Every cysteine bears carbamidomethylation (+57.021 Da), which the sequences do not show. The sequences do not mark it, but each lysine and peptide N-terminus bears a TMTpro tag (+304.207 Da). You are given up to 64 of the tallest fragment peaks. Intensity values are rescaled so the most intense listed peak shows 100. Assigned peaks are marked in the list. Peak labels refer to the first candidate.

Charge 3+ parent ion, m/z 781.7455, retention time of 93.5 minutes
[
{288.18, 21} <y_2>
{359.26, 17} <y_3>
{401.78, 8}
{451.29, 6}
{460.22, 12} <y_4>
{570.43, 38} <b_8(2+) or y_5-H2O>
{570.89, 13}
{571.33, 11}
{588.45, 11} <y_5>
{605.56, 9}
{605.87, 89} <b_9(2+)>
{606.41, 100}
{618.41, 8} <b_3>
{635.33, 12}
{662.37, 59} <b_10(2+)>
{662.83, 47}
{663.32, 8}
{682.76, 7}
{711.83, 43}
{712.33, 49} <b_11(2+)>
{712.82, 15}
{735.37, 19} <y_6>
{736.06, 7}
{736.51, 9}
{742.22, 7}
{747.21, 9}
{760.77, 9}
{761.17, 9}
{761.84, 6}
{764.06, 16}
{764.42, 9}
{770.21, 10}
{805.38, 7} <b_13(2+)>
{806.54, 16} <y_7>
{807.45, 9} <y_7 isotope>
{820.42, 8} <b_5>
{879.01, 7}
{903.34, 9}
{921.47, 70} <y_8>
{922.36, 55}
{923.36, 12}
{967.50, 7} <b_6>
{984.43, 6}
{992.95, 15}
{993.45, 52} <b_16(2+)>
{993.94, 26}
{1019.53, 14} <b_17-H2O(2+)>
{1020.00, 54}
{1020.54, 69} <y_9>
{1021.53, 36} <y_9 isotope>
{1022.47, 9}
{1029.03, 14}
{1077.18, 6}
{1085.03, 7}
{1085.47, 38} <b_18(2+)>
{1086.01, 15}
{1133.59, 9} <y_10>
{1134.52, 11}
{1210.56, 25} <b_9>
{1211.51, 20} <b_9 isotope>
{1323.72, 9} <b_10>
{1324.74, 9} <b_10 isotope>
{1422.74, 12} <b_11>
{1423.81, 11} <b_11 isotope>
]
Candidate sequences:
1) ALETTFDGALVDAM[Oxidation]QTALR (0.99)
Elemental formula: C95[13C]7H168N24[15N]2O34S
Precursor mass error: +1.5 ppm
Share of listed intensity explained: 55%
Backbone bonds with an ion: 13 of 18
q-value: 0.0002
Organism: Streptomyces formicae
Residues the ladder does not order: A1-E3, D7-A9

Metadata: Taxonomy: Streptomyces formicae. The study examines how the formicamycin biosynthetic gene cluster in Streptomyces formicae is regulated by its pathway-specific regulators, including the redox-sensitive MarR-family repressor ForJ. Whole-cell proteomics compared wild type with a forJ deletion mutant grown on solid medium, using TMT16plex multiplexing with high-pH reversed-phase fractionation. Sample conditions: material: whole-cell biomass; medium: SFM agar; time: 5 days growth. Digestion was done with trypsin. The instrument was Orbitrap Eclipse, and the fragmentation method was CID. The fragment scans are low resolution (about ±0.5 m/z).